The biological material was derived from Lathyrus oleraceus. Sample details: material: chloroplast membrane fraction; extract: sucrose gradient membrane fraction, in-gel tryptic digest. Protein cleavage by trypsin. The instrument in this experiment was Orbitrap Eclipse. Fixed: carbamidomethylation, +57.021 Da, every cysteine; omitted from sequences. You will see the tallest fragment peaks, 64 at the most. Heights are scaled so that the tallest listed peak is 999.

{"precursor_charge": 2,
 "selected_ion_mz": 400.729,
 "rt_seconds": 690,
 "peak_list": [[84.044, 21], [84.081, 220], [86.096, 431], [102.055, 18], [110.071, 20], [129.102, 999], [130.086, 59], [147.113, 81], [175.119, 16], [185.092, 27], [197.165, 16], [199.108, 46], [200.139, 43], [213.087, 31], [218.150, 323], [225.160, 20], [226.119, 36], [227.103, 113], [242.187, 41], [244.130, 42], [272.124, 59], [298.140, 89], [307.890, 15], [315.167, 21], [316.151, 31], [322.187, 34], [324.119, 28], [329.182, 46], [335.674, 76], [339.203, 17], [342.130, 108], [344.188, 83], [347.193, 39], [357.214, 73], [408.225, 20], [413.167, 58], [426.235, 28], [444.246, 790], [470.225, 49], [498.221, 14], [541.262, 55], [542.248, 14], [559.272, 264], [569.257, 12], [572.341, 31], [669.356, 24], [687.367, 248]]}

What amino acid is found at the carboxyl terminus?
Lysine (K).

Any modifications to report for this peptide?
No, nothing to report.

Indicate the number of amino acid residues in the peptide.
Length: 7 residues.

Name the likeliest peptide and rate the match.
IKDPEAK
Estimated probability: 0.99
Lower-ranked matches: nothing close

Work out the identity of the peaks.
84.044 is E-H2O immonium, 84.081 is K-NH3 immonium, 86.096 is L/I immonium, 102.055 is E immonium, 129.102 is y1-H2O, 130.086 is y1-NH3, 147.113 is y1, 185.092 is int DP-CO, 199.108 is int PE-CO, 200.139 is y2-H2O, 213.087 is int DP, 218.150 is y2, 225.160 is b2-NH3, 227.103 is int PE, 242.187 is b2, 244.130 is int KD, 298.140 is int PEA, 324.119 is int DPE-H2O, 329.182 is y3-H2O, 335.674 is y6-NH3++, 339.203 is b3-H2O, 342.130 is int DPE, 344.188 is y6++, 347.193 is y3, 357.214 is b3, 413.167 is int DPEA, 426.235 is y4-H2O, 444.246 is y4, 470.225 is int KDPE, 541.262 is y5-H2O, 542.248 is y5-NH3, 559.272 is y5, 669.356 is y6-H2O, 687.367 is y6

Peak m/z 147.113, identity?
The m/z 147.113 peak is y1, meaning the last residue (K), charge 1+.